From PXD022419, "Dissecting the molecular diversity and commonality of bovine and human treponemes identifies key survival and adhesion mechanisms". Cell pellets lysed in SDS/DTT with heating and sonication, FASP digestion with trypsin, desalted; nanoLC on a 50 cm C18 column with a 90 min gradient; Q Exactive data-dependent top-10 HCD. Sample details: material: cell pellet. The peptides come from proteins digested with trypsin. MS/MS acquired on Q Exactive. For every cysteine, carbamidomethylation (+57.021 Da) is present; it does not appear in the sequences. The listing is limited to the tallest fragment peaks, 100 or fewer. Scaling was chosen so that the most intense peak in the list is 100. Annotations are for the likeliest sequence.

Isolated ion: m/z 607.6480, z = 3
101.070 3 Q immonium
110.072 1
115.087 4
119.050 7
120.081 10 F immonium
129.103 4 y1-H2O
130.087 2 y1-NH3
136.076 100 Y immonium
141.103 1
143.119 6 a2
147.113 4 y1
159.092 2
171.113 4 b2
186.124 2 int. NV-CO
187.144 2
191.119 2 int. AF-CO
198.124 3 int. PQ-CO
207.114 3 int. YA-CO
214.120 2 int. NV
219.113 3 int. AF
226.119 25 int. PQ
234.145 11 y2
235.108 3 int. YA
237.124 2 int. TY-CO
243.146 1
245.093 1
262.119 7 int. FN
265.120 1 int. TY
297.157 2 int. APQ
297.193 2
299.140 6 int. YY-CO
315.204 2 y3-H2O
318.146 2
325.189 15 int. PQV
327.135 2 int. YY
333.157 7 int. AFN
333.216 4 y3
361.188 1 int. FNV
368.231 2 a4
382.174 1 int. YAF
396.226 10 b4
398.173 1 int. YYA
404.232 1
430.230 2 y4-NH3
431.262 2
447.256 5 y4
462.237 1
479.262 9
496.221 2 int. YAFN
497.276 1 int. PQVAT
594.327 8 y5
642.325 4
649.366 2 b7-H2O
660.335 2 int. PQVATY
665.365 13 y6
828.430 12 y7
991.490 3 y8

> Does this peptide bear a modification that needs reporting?
No, nothing to report.

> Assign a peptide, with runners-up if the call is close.
VAPQVATYYYAFNVSK (99%)

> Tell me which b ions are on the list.
b2 and b4.

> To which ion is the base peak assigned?
m/z 136.076 is due to Y immonium, that is, the immonium ion of tyrosine.

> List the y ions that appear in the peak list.
y1, y2, y3, y4, y5, y6, y7 and y8.

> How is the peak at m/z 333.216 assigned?
The ion y3 gives the peak at m/z 333.216; it corresponds to the last 3 residues (VSK), charge 1+.